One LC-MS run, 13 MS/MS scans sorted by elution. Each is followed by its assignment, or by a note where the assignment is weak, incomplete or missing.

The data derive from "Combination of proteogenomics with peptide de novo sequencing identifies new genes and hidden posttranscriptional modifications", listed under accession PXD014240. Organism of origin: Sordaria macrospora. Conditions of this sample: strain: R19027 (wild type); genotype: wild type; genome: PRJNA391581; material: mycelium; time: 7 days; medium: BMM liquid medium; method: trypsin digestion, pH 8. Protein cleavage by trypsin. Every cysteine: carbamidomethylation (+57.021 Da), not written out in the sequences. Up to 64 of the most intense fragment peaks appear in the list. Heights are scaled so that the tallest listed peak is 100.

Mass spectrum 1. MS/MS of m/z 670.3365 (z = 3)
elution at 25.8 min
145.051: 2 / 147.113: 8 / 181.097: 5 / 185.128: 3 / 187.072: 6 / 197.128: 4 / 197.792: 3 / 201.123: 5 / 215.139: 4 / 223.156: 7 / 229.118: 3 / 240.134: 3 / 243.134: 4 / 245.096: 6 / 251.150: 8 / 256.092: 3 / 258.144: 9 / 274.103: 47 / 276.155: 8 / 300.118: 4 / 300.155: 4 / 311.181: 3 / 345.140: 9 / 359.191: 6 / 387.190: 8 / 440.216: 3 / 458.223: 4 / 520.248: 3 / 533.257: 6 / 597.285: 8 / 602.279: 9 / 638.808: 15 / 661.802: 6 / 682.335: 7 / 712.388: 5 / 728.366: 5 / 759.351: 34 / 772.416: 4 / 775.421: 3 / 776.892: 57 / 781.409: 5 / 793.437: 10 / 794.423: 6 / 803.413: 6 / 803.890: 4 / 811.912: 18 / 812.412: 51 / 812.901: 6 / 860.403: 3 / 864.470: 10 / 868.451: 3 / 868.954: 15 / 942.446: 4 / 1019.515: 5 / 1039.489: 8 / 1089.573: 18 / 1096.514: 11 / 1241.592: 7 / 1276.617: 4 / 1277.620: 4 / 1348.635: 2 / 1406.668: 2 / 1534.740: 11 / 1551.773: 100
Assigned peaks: y1 = 147.113, y2 = 276.155, y4 = 533.257, y6 = 759.351, y7 = 860.403, y11 = 1241.592, y14 = 1551.773, y15++ = 811.912, y16++ = 868.451, b3 = 274.103, b4 = 387.190, b5 = 458.223, y2-H2O = 258.144, y14-NH3 = 1534.740, b3-H2O = 256.092, b5-H2O = 440.216, a4 = 359.191, internal IA = 185.128, internal GE = 187.072, internal LT-H2O = 197.128, internal LT = 215.139, internal EI = 243.134, internal GEI = 300.155, internal PGR = 311.181
Possible sequences:
  SGEIAPGRPGNLTPEQEEK - 0.99
Calculated mass: 2007.9861 Da
Order not shown by the fragments: S1-E3, P6-R8, P9-L12, P14-E15, Q16-E17

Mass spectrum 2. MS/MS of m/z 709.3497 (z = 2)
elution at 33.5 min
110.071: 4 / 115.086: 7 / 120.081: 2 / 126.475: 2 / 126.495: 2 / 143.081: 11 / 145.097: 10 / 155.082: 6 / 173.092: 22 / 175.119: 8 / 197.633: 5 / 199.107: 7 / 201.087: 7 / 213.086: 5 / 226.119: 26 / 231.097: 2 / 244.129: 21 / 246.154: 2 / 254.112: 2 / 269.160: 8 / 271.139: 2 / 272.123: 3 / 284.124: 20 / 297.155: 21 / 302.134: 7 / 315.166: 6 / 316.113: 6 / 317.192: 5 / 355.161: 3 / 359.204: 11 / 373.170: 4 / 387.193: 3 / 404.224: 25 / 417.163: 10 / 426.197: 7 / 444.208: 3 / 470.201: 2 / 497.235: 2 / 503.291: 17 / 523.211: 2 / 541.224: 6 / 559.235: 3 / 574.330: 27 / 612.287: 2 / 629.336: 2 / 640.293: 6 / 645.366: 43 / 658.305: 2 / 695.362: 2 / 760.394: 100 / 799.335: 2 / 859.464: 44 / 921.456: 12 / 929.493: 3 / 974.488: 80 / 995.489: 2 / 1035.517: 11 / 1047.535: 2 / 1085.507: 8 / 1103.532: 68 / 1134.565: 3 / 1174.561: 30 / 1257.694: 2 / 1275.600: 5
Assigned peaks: y1 = 175.119, y2 = 246.154, y3 = 317.192, y4 = 404.224, y5 = 503.291, y6 = 574.330, y7 = 645.366, y8 = 760.394, y9 = 859.464, y10 = 974.488, y11 = 1103.532, y12 = 1174.561, b2 = 143.081, b3 = 244.129, b4 = 315.166, b5 = 444.208, b6 = 559.235, b7 = 658.305, b3-H2O = 226.119, b4-H2O = 297.155, b5-H2O = 426.197, b6-H2O = 541.224, b7-H2O = 640.293, a2 = 115.086, internal AT-CO = 145.097, internal AT-H2O = 155.082, internal AT = 173.092, internal AE = 201.087, internal TAE-H2O = 284.124, internal TAE = 302.134, internal AED = 316.113, internal ATAE = 373.170, internal TAED = 417.163
Possible sequences:
  AATAEDVDAAVSAAR - 0.99
Calculated mass: 1416.6845 Da
Order not shown by the fragments: none

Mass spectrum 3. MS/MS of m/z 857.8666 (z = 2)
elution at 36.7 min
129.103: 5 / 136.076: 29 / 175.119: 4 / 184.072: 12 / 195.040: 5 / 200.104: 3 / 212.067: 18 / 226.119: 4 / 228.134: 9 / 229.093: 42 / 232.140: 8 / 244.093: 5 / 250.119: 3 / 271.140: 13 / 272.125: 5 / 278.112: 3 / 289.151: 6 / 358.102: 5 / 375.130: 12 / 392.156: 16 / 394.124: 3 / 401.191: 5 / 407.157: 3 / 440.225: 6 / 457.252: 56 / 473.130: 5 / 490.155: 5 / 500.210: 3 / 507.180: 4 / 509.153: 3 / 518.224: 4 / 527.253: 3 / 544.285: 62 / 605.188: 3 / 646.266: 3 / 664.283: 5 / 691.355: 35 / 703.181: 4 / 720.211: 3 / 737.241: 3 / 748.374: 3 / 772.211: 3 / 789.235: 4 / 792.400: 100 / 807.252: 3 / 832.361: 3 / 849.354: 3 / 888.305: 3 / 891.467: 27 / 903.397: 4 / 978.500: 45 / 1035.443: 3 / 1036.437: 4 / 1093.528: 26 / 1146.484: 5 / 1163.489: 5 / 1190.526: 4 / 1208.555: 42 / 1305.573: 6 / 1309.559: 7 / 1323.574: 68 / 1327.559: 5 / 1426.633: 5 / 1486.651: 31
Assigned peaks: y1 = 175.119, y2 = 232.140, y4 = 457.252, y5 = 544.285, y6 = 691.355, y7 = 792.400, y8 = 891.467, y9 = 978.500, y10 = 1093.528, y11 = 1208.555, y12 = 1323.574, y13 = 1486.651, b2 = 229.093, b3 = 392.156, b4 = 507.180, b6 = 737.241, y4-NH3 = 440.225, y5-NH3 = 527.253, y12-H2O = 1305.573, b2-NH3 = 212.067, b3-NH3 = 375.130, b4-NH3 = 490.155, b5-NH3 = 605.188, b6-NH3 = 720.211, prec-NH3++ = 849.354, internal PQ = 226.119, internal NY-CO = 250.119, internal NY = 278.112, internal YDN[+0.9840] = 394.124, internal YDN[+0.9840]D = 509.153, immonium Y = 136.076
Possible sequences:
  NNYDN[+0.9840]DSVTFSPQGR - 0.99
Calculated mass: 1713.7231 Da
Order not shown by the fragments: P12-Q13

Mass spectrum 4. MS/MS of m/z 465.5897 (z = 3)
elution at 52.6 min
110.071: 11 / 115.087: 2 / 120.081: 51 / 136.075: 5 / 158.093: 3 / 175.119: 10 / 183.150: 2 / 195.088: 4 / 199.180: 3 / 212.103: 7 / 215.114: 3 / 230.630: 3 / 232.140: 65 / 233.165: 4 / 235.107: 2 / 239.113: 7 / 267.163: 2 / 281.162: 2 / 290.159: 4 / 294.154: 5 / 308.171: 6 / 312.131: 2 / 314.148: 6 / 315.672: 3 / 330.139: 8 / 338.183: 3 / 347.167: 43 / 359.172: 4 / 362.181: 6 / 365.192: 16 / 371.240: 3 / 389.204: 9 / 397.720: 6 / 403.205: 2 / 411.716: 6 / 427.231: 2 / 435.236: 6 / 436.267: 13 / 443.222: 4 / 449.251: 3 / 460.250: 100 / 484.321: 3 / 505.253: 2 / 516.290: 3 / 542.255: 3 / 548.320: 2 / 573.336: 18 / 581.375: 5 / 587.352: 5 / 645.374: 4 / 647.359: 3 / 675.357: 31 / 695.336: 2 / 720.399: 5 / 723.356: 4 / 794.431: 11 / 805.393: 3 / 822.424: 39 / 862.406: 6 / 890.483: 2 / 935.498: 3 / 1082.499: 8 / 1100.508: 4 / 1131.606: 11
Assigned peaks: y1 = 175.119, y2 = 232.140, y3 = 347.167, y4 = 460.250, y4++ = 230.630, y5 = 573.336, y6 = 720.399, b3 = 308.171, b4 = 365.192, b6++ = 281.162, b7 = 675.357, b7++ = 338.183, b8 = 822.424, b8++ = 411.716, y1-NH3 = 158.093, y2-NH3 = 215.114, y3-NH3 = 330.139, y4-NH3 = 443.222, b3-H2O = 290.159, b8-NH3 = 805.393, b8-NH3++ = 403.205, b10-NH3++ = 516.290, a7 = 647.359, a8 = 794.431, internal HG = 195.088, internal PN = 212.103, internal HGV = 294.154, internal PNF = 359.172, immonium H = 110.071, immonium F = 120.081
Possible sequences:
  GIHGVPNFIIN[+0.9840]GR - 0.99
Calculated mass: 1393.7466 Da
Order not shown by the fragments: G1-H3, V5-P6

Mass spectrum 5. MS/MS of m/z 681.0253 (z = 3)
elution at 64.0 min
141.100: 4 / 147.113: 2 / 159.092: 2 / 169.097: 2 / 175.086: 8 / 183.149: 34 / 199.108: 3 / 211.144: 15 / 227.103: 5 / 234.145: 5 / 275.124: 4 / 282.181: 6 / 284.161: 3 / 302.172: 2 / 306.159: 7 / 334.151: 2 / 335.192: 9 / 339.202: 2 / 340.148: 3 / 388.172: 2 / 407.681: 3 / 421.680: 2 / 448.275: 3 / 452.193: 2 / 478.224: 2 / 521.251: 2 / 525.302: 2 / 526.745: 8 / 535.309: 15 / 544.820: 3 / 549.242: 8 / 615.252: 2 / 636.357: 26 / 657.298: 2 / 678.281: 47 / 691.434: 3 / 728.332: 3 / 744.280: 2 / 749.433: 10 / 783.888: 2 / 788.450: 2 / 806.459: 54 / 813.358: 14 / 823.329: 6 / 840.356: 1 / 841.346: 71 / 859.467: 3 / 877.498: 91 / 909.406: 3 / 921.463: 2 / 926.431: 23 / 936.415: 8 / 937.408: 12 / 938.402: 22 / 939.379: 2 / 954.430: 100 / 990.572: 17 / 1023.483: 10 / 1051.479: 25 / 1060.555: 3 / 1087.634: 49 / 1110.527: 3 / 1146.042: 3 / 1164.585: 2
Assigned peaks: y1 = 147.113, y2 = 234.145, y3 = 335.192, y4 = 448.275, y5 = 535.309, y6 = 636.357, y7 = 749.433, y8 = 806.459, y9 = 877.498, y10 = 990.572, y11 = 1087.634, b2 = 227.103, b5 = 549.242, b5++ = 275.124, b6 = 678.281, b7 = 841.346, b8 = 954.430, b9 = 1051.479, y3-H2O++ = 159.092, y8-H2O = 788.450, b7-H2O = 823.329, b8-H2O = 936.415, b8-NH3 = 937.408, a2 = 199.108, a8 = 926.431, a9 = 1023.483, internal LP-CO = 183.149, internal LP = 211.144, internal PIA = 282.181, internal LTS-H2O = 284.161, internal LTS = 302.172, internal PIAG = 339.202
Possible sequences:
  PEANHEYLPIAGLTSLTSK - 0.99
Calculated mass: 2040.0528 Da
Order not shown by the fragments: P1-E2, A3-H5

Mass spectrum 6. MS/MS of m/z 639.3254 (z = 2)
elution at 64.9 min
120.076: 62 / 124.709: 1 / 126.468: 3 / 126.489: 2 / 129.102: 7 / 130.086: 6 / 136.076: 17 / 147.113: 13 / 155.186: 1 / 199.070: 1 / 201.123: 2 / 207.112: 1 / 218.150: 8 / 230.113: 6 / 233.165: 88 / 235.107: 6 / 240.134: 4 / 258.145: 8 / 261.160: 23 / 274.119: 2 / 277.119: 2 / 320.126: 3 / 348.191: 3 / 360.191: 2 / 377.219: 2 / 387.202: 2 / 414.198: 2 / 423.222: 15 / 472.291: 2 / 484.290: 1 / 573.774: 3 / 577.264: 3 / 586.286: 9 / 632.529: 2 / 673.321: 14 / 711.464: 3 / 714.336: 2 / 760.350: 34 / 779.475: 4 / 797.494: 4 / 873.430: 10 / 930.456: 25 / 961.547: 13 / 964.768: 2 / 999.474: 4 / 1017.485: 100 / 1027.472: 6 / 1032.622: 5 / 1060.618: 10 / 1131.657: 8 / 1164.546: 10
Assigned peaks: y1 = 147.113, y3 = 423.222, y4 = 586.286, y5 = 673.321, y6 = 760.350, y7 = 873.430, y8 = 930.456, y9 = 1017.485, y10 = 1164.546, b2 = 261.160, b3 = 348.191, y1-H2O = 129.102, y1-NH3 = 130.086, y2-H2O = 258.145, y9-H2O = 999.474, y10-H2O++ = 573.774, b4-H2O = 387.202, a2 = 233.165, internal LS = 201.123, internal FS-CO = 207.112, internal FS = 235.107, internal FE = 277.119, immonium Y = 136.076
Possible sequences:
  LFSGLSSYFEK - 0.99
Calculated mass: 1276.6340 Da
Order not shown by the fragments: F9-E10

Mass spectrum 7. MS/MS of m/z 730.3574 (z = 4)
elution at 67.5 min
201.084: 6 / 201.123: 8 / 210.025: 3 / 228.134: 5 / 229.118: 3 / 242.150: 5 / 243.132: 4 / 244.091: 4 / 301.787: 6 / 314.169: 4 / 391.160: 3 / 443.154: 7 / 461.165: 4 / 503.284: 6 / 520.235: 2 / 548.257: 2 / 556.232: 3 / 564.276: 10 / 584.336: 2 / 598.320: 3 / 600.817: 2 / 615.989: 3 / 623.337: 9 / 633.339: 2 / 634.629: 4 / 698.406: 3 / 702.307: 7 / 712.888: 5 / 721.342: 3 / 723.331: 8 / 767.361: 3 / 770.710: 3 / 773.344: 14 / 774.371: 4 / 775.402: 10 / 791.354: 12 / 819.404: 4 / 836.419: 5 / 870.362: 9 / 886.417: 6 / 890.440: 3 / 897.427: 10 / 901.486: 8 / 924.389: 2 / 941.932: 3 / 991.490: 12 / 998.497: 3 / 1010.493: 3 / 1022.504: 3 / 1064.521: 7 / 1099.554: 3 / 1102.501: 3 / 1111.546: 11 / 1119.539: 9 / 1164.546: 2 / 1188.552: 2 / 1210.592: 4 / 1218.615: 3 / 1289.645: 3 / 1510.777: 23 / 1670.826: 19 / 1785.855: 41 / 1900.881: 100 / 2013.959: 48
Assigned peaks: y5 = 503.284, y9 = 901.486, y12++ = 633.339, y15 = 1510.777, y16 = 1670.826, y17 = 1785.855, y18 = 1900.881, y19 = 2013.959, y21++ = 1099.554, b2 = 244.091, b3 = 391.160, b7 = 791.354, y2-NH3 = 201.123, y18-H2O++ = 941.932, y19-H2O++ = 998.497, b4-NH3 = 461.165, b6-H2O = 702.307, b7-H2O = 773.344, b8-H2O = 886.417, internal LD = 229.118, internal LE = 243.132, internal LEA = 314.169
Possible sequences:
  QDFSLEALLDDCSSAAHRPSLTPTSAK selected as M+1 - 0.90
Calculated mass: 2916.3924 Da
Order not shown by the fragments: Q1-D2, S4-E6, S13-A15, A16-R18, P19-T22, P23-K27

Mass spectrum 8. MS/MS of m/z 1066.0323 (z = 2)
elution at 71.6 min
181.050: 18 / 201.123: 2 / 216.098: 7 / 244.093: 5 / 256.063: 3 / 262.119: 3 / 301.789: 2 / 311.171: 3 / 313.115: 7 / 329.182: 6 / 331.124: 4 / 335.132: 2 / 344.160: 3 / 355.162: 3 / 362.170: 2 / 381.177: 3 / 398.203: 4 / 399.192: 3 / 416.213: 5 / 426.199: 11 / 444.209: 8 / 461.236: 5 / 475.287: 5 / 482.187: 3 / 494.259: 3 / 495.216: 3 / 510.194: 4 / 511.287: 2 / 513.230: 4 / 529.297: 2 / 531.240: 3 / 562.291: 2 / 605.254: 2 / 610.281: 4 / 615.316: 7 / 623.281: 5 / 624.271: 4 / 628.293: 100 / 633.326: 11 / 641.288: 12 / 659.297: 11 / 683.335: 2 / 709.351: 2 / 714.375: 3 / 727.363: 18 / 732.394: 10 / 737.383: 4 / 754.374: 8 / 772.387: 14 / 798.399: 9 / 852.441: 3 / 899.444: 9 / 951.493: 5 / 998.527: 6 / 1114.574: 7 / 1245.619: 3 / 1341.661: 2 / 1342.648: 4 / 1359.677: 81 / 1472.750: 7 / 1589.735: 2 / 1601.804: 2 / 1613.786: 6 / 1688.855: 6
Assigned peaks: y6 = 628.293, y7 = 727.363, y8 = 798.399, y9 = 899.444, y10 = 998.527, y13 = 1359.677, y14 = 1472.750, b3 = 244.093, b4 = 331.124, b5 = 444.209, b6 = 531.240, b7 = 659.297, b8 = 772.387, y4-H2O = 416.213, y6-H2O = 610.281, y7-H2O = 709.351, y12-NH3 = 1245.619, y13-H2O = 1341.661, y13-NH3 = 1342.648, b4-H2O = 313.115, b5-H2O = 426.199, b6-H2O = 513.230, b7-H2O = 641.288, b8-H2O = 754.374, a3 = 216.098, internal SL = 201.123, internal LSQ-H2O = 311.171, internal LSQ = 329.182, internal PTY-H2O = 344.160, internal PTY = 362.170, internal PTYV = 461.236, internal PN[-17.0265]GTE = 482.187, internal PTYVT = 562.291, internal PTYVTA = 633.326
Possible sequences:
  DGASLSQIPTYVTAVPN[-17.0265]GTEK - 0.60

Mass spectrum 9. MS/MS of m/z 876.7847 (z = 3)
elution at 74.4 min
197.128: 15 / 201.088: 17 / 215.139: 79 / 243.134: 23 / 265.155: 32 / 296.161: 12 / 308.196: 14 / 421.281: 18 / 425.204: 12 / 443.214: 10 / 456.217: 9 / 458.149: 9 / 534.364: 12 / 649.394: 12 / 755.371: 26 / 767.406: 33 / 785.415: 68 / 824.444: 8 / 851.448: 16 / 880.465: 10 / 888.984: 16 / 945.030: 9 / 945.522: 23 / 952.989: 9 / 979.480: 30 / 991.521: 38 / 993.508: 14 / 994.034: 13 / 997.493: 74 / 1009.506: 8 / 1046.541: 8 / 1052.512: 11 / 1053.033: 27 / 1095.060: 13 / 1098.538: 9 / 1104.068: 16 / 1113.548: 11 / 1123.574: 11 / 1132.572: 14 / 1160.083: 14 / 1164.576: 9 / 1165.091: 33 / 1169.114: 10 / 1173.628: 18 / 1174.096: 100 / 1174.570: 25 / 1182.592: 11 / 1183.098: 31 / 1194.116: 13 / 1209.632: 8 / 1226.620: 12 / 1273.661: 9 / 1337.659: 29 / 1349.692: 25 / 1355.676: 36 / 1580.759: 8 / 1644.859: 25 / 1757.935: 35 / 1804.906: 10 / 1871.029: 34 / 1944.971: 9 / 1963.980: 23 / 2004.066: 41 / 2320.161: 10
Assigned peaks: y2 = 265.155, y12 = 1273.661, b2 = 243.134, b4 = 443.214, b7 = 785.415, b9 = 997.493, b10 = 1098.538, b12 = 1355.676, b17++ = 945.030, b18 = 2004.066, b22++ = 1182.592, y18-H2O++ = 991.521, b3-H2O = 296.161, b4-H2O = 425.204, b7-H2O = 767.406, b9-H2O = 979.480, b12-H2O = 1337.659, b15-H2O = 1644.859, b16-H2O = 1757.935, b17-H2O = 1871.029, b18-NH3++ = 994.034, b20-NH3++ = 1095.060, b21-NH3++ = 1123.574, b22-NH3++ = 1174.096, a2 = 215.139, internal AE = 201.088, internal PPI = 308.196, internal PPIL = 421.281, internal SRPN[+0.9840] = 456.217, internal PPILI = 534.364, internal PPILID = 649.394, b22++ 13C = 1183.098
Possible sequences:
  EIAEVSRPN[+0.9840]TKEPPILIDSDGTVF - 0.90
Calculated mass: 2627.3330 Da
Order not shown by the fragments: E1-I2, A3-E4, V5-R7, P8-N9, K11-E12, P13-I17, S19-T22, V23-F24

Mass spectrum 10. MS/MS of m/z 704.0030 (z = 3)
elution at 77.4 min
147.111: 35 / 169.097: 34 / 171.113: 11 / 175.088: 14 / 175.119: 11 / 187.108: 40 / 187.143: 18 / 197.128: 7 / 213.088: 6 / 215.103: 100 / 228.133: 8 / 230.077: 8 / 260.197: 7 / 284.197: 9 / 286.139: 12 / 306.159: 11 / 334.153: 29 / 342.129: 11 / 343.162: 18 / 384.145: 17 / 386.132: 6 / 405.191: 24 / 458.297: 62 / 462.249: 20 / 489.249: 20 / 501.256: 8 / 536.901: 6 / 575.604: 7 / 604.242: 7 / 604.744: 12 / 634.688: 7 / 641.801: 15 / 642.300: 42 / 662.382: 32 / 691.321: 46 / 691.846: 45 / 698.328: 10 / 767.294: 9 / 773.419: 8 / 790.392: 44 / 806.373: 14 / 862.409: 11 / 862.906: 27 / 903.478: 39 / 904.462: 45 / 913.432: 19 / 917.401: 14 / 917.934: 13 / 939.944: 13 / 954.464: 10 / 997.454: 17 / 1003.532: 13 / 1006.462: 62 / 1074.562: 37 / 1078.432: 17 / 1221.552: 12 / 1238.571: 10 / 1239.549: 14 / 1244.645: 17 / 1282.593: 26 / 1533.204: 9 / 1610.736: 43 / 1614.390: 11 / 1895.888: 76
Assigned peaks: y1 = 147.111, y2 = 260.197, y4 = 458.297, y6 = 662.382, y11 = 1244.645, y14 = 1610.736, y15++ = 862.409, y17 = 1895.888, b2 = 215.103, b3 = 286.139, b7 = 767.294, b10 = 1078.432, y7-NH3 = 773.419, y17-NH3++ = 939.944, y18-NH3++ = 997.454, a2 = 187.108, prec-NH3+++ = 698.328, internal PDE = 342.129
Possible sequences:
  VDATLNDVPDEIQGFPTIK with a calcium ion in place of two protons (+37.947 Da); the site is not settled - 0.90

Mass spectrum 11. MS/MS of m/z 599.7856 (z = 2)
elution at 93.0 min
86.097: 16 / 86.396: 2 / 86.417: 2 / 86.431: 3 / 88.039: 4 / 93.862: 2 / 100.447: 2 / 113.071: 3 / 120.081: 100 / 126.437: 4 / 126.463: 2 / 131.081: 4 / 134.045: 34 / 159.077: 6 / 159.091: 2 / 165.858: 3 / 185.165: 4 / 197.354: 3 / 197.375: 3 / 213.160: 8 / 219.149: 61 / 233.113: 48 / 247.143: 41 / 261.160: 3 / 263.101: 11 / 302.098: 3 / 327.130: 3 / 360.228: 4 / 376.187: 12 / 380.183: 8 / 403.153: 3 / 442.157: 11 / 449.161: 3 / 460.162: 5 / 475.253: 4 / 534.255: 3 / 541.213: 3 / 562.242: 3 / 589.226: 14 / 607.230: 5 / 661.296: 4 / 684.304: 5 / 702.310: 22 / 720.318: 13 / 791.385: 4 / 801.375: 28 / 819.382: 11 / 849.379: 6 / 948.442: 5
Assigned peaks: y1 = 134.045, y2 = 233.113, y3 = 380.183, b2 = 159.077, b5 = 460.162, b6 = 607.230, b7 = 720.318, b8 = 819.382, b4-H2O = 327.130, b5-H2O = 442.157, b6-H2O = 589.226, b7-H2O = 702.310, b8-H2O = 801.375, b9-H2O = 948.442, a2 = 131.081, internal LV-CO = 185.165, internal LV = 213.160, internal VF-CO = 219.149, internal VF = 247.143, internal FL = 261.160, internal DF = 263.101, internal GED = 302.098, internal FLV = 360.228, internal DFL = 376.187, internal DFLV = 475.253, immonium L/I = 86.097, immonium D = 88.039, immonium F = 120.081
Possible sequences:
  GTGEDFLVFVD - 0.99
Calculated mass: 1197.5554 Da
Order not shown by the fragments: G1-T2, G3-D5

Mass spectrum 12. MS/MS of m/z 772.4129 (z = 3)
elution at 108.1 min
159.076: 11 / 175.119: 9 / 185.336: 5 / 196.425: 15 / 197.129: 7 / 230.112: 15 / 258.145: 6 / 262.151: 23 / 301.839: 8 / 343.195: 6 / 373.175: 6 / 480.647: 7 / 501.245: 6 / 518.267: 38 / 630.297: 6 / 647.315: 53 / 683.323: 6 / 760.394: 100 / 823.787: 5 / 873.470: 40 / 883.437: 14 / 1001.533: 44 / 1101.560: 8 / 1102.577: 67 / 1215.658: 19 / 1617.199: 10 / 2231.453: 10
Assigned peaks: y1 = 175.119, y2 = 262.151, y4 = 518.267, y5 = 647.315, y6 = 760.394, y7 = 873.470, y8 = 1001.533, y9 = 1102.577, y10 = 1215.658, b2 = 159.076, b3 = 258.145, y4-NH3 = 501.245, y5-NH3 = 630.297, b8-H2O = 683.323, b10-H2O = 883.437, internal TQ = 230.112, internal QIT = 343.195
Possible sequences:
  SAVGSVEASLAQITQLLEQQSR - 0.99
Calculated mass: 2314.2129 Da
Order not shown by the fragments: S1-A2, G4-Q12

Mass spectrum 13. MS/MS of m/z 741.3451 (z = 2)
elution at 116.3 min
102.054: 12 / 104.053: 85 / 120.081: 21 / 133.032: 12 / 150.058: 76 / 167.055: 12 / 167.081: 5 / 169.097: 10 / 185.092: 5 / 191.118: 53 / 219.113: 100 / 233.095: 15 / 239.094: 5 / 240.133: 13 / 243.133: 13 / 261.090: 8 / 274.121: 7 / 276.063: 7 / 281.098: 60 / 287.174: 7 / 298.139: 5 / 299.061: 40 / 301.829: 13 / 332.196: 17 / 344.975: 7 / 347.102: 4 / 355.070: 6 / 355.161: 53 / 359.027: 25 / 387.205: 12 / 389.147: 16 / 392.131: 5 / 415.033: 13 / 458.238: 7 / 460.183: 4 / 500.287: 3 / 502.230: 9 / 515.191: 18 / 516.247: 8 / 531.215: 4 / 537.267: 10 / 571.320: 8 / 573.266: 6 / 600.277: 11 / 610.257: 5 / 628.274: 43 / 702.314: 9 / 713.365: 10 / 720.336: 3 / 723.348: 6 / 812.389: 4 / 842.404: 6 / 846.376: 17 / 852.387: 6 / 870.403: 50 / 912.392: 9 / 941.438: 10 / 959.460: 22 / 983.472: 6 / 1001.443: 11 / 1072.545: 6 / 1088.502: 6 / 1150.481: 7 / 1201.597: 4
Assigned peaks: y1 = 150.058, y2 = 281.098, y10 = 1150.481, b2 = 219.113, b3 = 332.196, b5 = 500.287, b6 = 571.320, b8 = 846.376, b9 = 959.460, b10 = 1072.545, b11 = 1201.597, y3-H2O = 392.131, b9-H2O = 941.438, a2 = 191.118, internal PA = 169.097, internal EM-CO = 233.095, internal PAA = 240.133, internal LE = 243.133, internal EM = 261.090, internal CL = 274.121, internal DC = 276.063, internal ADC = 347.102, internal PAAD = 355.161, internal CLL = 387.205, internal DCL = 389.147, internal ADCL = 460.183, internal DCLL = 502.230, internal PAADC = 515.191, internal CLLE = 516.247, internal PAADCL = 628.274, immonium E = 102.054, immonium M = 104.053, immonium F = 120.081
Possible sequences:
  AFLPAADCLLEMM - 0.99
Calculated mass: 1480.6764 Da
Order not shown by the fragments: A1-F2, P4-A5, D7-C8